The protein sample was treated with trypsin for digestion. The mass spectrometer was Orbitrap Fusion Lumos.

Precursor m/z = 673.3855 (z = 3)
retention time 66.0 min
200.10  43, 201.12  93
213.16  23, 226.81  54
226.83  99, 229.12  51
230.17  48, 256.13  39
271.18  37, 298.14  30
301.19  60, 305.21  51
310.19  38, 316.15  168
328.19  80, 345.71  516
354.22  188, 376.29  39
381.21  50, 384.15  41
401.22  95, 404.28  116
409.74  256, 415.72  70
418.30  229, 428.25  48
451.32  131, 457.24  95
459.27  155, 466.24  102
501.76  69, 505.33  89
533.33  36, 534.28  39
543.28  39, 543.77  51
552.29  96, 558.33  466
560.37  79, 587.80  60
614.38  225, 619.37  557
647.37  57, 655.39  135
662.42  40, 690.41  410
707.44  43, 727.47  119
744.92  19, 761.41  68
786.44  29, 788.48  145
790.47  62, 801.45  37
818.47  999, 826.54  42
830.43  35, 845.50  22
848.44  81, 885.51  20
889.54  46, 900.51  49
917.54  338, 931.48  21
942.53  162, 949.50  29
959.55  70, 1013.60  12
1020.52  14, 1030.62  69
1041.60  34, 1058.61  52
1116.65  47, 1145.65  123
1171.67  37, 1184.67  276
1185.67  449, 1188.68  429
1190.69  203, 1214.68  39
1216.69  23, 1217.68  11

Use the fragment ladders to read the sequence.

The precursor has m/z 673.3855 and charge 3+, which gives a neutral mass of 2017.135 Da.

The y series goes from the C-terminus, and its starting value is water plus a proton (19.018):
y1 451.32: +432.30 = K(+304.21)
y2 614.38: +163.06 = Y
y3 727.47: +113.09 = L/I
y4 826.54: +99.07 = V
Between the last y ion and the whole peptide (MH+): 1191.60 = an unresolved gap

Here is the b series, read from the N-terminus and starting from a proton (1.007):
b1 418.30: +417.29 = L/I with the terminal +304.21
b2 533.33: +115.03 = D
b3 647.37: +114.04 = N
b4 761.41: +114.04 = N
b5 848.44: +87.03 = S
b6 949.50: +101.06 = T
b7 1020.52: +71.02 = A

Joining the ladders at b 1020.52 and y 826.54: 172.09 = a gap that fits A + T (order open)

These singly charged ions give only part of the sequence: [+304.2071]-LDNNSTA<172.09>VLYK[+304.2071]. I and L are not distinguished.

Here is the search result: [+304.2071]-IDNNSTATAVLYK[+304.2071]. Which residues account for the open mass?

TA weighs 172.085, for the gap of 172.09.
Calculated mass 2017.134 Da; observed 2017.135 Da.

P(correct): 0.99
Labelled peaks: 451.32 [y1]; 614.38 [y2]; 727.47 [y3]; 826.54 [y4]; 418.30 [b1]; 533.33 [b2]; 647.37 [b3]; 761.41 [b4]; 848.44 [b5]; 949.50 [b6]; 1020.52 [b7]; 830.43 [b5-H2O]; 931.48 [b6-H2O]; 505.33 [a2]; 619.37 [a3]; 305.21 [whole tag]
Apparently also in the isolation window: [+304.2071]-VGVLDGNVIR (2+), giving 558.33 [y5]; 560.37 [b3]; 786.44 [y7]; 788.48 [b5]; 845.50 [b6]; 942.53 [y9]; 959.55 [b7]; 1058.61 [b8]